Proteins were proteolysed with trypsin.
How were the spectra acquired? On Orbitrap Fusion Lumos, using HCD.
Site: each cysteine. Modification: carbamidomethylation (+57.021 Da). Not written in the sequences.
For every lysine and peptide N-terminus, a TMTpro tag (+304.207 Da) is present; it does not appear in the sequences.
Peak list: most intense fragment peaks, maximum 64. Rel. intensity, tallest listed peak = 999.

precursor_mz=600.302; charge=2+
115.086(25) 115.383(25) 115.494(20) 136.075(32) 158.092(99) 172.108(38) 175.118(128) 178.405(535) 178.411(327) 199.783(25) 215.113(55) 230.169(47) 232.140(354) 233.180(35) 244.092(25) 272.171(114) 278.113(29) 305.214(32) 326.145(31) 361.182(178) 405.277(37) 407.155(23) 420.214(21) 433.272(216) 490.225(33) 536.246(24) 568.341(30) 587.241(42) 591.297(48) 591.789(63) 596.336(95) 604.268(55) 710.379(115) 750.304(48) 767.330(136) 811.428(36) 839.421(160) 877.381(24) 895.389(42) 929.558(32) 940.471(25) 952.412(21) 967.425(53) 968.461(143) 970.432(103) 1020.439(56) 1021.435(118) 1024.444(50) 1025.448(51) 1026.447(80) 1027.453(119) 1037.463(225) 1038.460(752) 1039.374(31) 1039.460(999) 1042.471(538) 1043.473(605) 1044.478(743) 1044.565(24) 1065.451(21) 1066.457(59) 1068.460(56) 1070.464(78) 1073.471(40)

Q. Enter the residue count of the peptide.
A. Residues: 7.

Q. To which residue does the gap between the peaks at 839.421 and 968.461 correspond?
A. The distance between the peaks is 129.040, which fits the residue mass of glutamate (E), 129.043.

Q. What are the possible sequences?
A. QYNEEGR, near certain

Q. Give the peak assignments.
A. 136.075 is Y immonium | 158.092 is y(1)-NH3 | 175.118 is y(1) | 215.113 is y(2)-NH3 | 232.140 is y(2) | 305.214 is intact tag | 361.182 is y(3) | 405.277 is a(1) | 407.155 is int(YNE) | 433.272 is b(1) | 490.225 is y(4) | 568.341 is a(2) | 587.241 is y(5)-NH3 | 591.297 is prec-H2O(2+) | 591.789 is prec-NH3(2+) | 596.336 is b(2) | 604.268 is y(5) | 710.379 is b(3) | 750.304 is y(6)-NH3 | 767.330 is y(6) | 811.428 is a(4) | 839.421 is b(4) | 940.471 is a(5) | 968.461 is b(5)

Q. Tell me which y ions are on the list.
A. y1, y2, y3, y4, y5 and y6.

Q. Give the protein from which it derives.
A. Heterogeneous nuclear ribonucleoprotein U-like protein 1 (HNRNPUL1, Q9BUJ2), residues 593 to 599.

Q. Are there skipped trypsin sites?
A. None present.

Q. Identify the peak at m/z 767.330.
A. At m/z 767.330 the ion is y(6), which denotes the last 6 residues (YNEEGR), charge 1+.